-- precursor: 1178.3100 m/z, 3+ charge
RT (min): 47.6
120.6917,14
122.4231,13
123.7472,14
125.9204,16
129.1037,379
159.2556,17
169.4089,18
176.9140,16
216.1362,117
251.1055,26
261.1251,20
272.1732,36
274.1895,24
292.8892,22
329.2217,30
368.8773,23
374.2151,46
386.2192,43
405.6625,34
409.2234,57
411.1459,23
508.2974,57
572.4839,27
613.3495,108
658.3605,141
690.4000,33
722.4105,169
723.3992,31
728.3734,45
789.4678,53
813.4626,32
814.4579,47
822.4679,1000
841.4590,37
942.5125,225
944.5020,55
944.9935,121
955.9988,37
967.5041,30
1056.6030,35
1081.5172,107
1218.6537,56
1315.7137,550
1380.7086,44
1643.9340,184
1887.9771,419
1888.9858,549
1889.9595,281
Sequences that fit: {"NPVSASRSDPVTLNLLPKLSKPYITIN[+0.9840]NLNPR": "good, 85%", "other": "speculative, 15%"}
Modified residues: deamidation on N27
Calculated mass: 3531.9413 Da
Mass error: -9.4 ppm
From protein: Pregnancy-specific beta-1-glycoprotein 4 (PSG4, Q00888)
Organism: Homo sapiens
Neutral mass: 3531.908 Da
Order not fixed by the main ion series: N1-K18, L19-S20, Y23-I24, N28-L29, P31-R32
Peak identities:
120.6917,14 unknown
122.4231,13 unknown
123.7472,14 unknown
125.9204,16 unknown
129.1037,379 unknown
159.2556,17 unknown
169.4089,18 unknown
176.9140,16 unknown
216.1362,117 int(SK)
251.1055,26 unknown
261.1251,20 int(PY)
272.1732,36 y2
274.1895,24 unknown
292.8892,22 unknown
329.2217,30 int(KLS)
368.8773,23 unknown
374.2151,46 unknown
386.2192,43 y3
405.6625,34 unknown
409.2234,57 unknown
411.1459,23 unknown
508.2974,57 unknown
572.4839,27 unknown
613.3495,108 y5
658.3605,141 y11++
690.4000,33 unknown
722.4105,169 y12++
723.3992,31 unknown
728.3734,45 y6
789.4678,53 unknown
813.4626,32 y14-H2O++
814.4579,47 unknown
822.4679,1000 y14++
841.4590,37 y7
942.5125,225 y8
944.5020,55 unknown
944.9935,121 unknown
955.9988,37 unknown
967.5041,30 unknown
1056.6030,35 unknown
1081.5172,107 unknown
1218.6537,56 y10
1315.7137,550 y11
1380.7086,44 unknown
1643.9340,184 y14
1887.9771,419 unknown
1888.9858,549 unknown
1889.9595,281 unknown

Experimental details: Sampled organism(s): Homo sapiens. Digest: trypsin. Acquired with HCD fragmentation.